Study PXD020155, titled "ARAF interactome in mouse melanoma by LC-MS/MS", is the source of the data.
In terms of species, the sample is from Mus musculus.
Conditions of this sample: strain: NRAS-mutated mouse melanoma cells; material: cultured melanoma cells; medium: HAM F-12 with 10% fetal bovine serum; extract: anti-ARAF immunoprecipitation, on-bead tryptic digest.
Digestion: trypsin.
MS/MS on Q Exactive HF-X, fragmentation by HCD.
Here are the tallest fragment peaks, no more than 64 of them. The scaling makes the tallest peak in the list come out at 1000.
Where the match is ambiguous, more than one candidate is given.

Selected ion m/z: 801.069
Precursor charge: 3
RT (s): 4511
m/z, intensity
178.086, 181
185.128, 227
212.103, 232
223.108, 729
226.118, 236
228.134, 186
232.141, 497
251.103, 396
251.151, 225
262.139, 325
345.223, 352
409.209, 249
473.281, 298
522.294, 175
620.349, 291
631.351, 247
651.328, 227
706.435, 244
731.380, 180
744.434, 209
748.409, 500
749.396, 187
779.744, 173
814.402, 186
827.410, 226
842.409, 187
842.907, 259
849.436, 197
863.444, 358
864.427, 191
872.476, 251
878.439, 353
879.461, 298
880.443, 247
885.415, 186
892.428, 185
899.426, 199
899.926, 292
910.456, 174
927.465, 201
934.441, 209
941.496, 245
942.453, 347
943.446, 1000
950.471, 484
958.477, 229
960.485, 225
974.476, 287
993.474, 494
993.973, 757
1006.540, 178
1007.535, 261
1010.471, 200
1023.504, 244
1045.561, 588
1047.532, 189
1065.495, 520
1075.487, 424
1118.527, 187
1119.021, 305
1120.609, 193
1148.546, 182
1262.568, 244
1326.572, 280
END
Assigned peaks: y17-NH3++ (993.97); y9+ (1065.50); y6+ (748.41); y2+ (232.14); y17-H2O++ (993.47); y8+ (950.47); y7+ (863.44); y3+ (345.22); y4+ (473.28); y5+ (620.35); y11+ (1326.57); b6-NH3+ (631.35); y11-CH4SO+ (1262.57); b15++ (827.41); b7-NH3+ (744.43); y6-NH3+ (731.38)
Best candidate: QGVLHLLQSVNM(ox)DSDQFQLGR - fairly high, 90%
Modified residues: oxidation on M12; Theoretical neutral mass: 2400.1856 Da; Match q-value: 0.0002; Measured neutral mass: 2400.185 Da